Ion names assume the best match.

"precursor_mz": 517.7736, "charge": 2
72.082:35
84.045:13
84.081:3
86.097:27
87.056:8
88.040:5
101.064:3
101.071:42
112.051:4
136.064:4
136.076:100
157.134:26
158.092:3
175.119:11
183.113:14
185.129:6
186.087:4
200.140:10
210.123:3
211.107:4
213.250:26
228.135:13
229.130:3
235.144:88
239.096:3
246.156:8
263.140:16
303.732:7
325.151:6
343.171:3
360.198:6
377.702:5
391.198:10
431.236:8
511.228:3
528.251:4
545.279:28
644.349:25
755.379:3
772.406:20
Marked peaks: imm V (72.08), imm Q-NH3 (84.05), imm N (87.06), imm Q (101.07), imm Y (136.08), y1-NH3 (158.09), y1 (175.12), internal-NA (186.09), internal-VQ-CO (200.14), internal-VQ (228.14), y2-NH3 (229.13), a2 (235.14), y2 (246.16), b2 (263.14), y3-NH3 (343.17), y3 (360.20), b3 (391.20), y4 (431.24), y5-NH3 (528.25), y5 (545.28), y6 (644.35), y7-NH3 (755.38), y7 (772.41)
Peptide: YVQVNANAR (very strong)
Mods: none
Molecular formula: C44H71N15O14
Theoretical neutral mass: 1033.5305 Da
Share of listed intensity explained: 76%
Cleavages seen: 7 of 8
Neutral mass: 1033.533 Da
Order not fixed by the main ion series: Y1-V2

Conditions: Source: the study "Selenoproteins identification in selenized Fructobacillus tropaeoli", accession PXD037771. Sample from Fructobacillus tropaeoli. The proteins underwent trypsin digestion. Fragmentation: HCD; instrument: Q Exactive HF.